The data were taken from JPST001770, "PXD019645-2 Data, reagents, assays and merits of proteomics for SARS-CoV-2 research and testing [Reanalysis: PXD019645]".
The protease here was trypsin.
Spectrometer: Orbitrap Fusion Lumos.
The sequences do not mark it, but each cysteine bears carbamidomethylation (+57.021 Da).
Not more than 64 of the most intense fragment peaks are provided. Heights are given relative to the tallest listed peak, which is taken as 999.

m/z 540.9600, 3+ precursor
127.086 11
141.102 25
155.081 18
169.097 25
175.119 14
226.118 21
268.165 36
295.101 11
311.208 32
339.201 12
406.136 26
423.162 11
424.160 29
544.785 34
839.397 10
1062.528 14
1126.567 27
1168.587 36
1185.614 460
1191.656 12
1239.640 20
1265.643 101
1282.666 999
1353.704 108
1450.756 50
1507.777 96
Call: LGPAPPGAASICRPTR
Conf.: 0.90
PTMs: only the fixed ones
Elemental formula: C69H117N23O20S
Theoretical neutral mass: 1619.8566 Da
Precursor mass error: +1.0 ppm
Explained intensity: 93%
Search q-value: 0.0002
Order taken from the database: G7-T15
Assigned peaks:
mz,ion
1282.666,y12
1185.614,y11
1353.704,y13
1265.643,y12-NH3
1507.777,y15
1450.756,y14
1168.587,y11-NH3
268.165,b3
544.785,y10++
311.208,a4
141.102,internal PA-CO
169.097,internal PA
226.118,internal GPA
155.081,internal GP
175.119,y1
339.201,b4
127.086,internal GP-CO